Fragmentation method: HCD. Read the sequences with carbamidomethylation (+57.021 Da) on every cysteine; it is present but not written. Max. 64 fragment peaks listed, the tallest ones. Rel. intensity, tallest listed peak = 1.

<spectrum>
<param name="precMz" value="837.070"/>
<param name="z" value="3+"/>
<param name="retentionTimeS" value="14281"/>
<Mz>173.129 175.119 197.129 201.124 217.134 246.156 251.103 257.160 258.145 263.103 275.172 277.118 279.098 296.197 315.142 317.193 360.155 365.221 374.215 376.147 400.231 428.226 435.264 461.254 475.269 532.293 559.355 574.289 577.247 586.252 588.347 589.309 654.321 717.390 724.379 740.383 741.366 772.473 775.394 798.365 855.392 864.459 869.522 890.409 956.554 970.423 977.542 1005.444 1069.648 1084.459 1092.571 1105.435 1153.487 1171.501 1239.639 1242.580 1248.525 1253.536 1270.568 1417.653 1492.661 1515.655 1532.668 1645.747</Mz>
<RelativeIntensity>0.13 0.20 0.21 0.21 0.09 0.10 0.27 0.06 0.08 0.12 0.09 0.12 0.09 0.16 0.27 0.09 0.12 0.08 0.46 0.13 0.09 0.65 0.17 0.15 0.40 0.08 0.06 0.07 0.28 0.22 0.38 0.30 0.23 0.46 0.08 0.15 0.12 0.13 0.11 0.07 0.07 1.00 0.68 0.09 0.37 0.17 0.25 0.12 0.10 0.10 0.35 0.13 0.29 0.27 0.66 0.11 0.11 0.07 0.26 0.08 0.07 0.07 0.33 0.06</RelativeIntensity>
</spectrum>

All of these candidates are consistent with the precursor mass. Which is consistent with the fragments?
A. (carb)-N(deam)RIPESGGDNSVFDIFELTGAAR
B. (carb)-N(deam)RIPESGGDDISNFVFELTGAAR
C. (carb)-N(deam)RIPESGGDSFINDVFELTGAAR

Choice A ((carb)-N(deam)RIPESGGDNSVFDIFELTGAAR). Matched fragment ions of the b and y series: 21 for A, 16 for B and 16 for C.

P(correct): 99%
Annotated peaks:
ion	m/z
y1	175.119
y2	246.156
int. FD	263.103
int. FE	277.118
b2	315.142
y3	317.193
y4	374.215
a3	400.231
b3	428.226
b11-H2O++	577.247
b11++	586.252
y6	588.347
b5	654.321
y7	717.390
b8	855.392
y8	864.459
b9	970.423
y9	977.542
b10	1084.459
y10	1092.571
b11-H2O	1153.487
b11	1171.501
y11	1239.639
a12	1242.580
b12-NH3	1253.536
b12	1270.568
b14	1532.668
b15	1645.747